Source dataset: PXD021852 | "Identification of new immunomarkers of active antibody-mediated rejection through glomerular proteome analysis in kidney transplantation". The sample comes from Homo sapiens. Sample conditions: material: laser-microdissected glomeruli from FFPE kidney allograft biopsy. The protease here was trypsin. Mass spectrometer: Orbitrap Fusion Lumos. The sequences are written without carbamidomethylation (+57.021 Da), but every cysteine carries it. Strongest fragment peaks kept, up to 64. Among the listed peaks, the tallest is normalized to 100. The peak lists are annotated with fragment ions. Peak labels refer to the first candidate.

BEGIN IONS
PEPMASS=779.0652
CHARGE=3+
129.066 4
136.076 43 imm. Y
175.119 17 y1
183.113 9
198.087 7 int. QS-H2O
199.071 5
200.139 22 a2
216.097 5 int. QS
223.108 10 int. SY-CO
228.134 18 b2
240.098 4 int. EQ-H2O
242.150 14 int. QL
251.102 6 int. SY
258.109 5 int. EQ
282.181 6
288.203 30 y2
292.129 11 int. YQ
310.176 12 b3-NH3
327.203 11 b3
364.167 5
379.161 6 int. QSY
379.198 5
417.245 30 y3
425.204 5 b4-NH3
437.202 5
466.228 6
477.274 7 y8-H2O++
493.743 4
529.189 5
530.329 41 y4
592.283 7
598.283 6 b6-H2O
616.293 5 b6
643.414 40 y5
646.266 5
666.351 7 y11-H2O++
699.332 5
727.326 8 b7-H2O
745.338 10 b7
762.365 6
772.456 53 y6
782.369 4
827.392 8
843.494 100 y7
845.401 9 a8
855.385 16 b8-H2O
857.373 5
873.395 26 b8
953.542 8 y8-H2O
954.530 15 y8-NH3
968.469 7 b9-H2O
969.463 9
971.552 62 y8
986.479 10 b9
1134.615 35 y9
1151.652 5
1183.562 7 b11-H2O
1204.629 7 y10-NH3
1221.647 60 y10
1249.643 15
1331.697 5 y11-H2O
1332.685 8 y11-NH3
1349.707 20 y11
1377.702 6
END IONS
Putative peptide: QVVS[Formyl]SSEQLQSYQAEIIELR 70%; alternatively QVVSSS[Formyl]EQLQSYQAEIIELR 10%; alternatively QVVSS[Formyl]SEQLQSYQAEIIELR 10%
Positional isomers that this scan does not fully resolve.
Observed mass: 2334.174 Da